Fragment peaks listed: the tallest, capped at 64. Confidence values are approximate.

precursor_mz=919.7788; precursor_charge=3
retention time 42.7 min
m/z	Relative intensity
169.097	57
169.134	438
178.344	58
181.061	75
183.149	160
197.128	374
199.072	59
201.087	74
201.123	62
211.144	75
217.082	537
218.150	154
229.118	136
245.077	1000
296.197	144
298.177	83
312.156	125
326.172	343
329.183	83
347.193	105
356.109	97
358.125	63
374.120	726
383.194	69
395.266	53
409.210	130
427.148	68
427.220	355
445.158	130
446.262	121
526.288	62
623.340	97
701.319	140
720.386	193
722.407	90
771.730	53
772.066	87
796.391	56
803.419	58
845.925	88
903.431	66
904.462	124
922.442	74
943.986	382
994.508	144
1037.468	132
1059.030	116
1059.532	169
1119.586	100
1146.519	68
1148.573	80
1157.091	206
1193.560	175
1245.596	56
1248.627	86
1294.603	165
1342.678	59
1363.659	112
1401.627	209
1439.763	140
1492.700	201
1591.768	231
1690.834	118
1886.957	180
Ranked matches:
1) DEEAPVETPVVVEDESKTEEVVEAK, probability 99%
Molecular formula: C117H189N27O49
Calculated mass: 2756.3127 Da
Precursor mass error: +0.7 ppm
Share of listed intensity explained: 75%
Protein: Cytosolic calcium-binding protein 1 (CCaP1, Q9SXE9)
Species: Arabidopsis thaliana
Fragment ions: 218.150 -> y2; 347.193 -> y3; 446.262 -> y4; 803.419 -> y7; 904.462 -> y8; 1119.586 -> y10; 1248.627 -> y11; 1363.659 -> y12; 1492.700 -> y13; 1591.768 -> y14; 796.391 -> y14^2+; 1690.834 -> y15; 845.925 -> y15^2+; 1886.957 -> y17; 943.986 -> y17^2+; 994.508 -> y18^2+; 1059.030 -> y19^2+; 1157.091 -> y21^2+; 245.077 -> b2; 374.120 -> b3; 445.158 -> b4; 201.123 -> y2-NH3; 329.183 -> y3-H2O; 1148.573 -> y21-NH3^2+; 356.109 -> b3-H2O; 427.148 -> b4-H2O; 217.082 -> a2; 169.097 -> AP internal; 169.134 -> PV-CO internal; 197.128 -> PV internal; 201.087 -> EA internal; 229.118 -> VE internal; 296.197 -> PVV internal; 298.177 -> TPV internal; 326.172 -> PVE internal; 395.266 -> PVVV internal; 427.220 -> PVET internal; 623.340 -> PVETPV internal; 1059.532 -> y19^2+ M+1

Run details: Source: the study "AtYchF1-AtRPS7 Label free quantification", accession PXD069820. Origin (species): Arabidopsis thaliana. Conditions of this sample: material: whole seedlings; time: 11 days old. Proteins were cut into peptides with trypsin. Mass spectrometer: Orbitrap Fusion Lumos. Fragmentation method: HCD.